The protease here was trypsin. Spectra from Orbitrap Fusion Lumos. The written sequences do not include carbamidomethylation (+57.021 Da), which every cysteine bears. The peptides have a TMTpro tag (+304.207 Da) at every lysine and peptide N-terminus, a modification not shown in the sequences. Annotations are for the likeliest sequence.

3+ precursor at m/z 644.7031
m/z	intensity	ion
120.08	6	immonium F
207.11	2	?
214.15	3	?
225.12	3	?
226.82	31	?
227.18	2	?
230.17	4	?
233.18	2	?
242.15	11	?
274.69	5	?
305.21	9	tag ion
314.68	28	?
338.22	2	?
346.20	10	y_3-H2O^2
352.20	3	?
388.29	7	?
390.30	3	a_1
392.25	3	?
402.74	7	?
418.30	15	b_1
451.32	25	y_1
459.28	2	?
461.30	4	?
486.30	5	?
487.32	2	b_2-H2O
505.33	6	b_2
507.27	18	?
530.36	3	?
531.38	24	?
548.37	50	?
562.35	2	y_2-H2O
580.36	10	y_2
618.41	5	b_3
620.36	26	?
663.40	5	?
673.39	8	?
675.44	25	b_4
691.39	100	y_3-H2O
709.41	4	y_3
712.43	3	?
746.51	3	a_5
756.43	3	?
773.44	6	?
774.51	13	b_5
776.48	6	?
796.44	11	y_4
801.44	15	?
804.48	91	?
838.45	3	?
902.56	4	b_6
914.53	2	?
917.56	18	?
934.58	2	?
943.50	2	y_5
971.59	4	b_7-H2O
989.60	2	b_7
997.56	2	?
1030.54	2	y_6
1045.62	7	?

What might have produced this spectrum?
ISIGVQSFSEEK
Posterior probability: 0.99

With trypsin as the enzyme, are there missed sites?
It has none.

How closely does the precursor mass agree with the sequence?
We calculate m/z 644.7026, so the error is +0.7 ppm.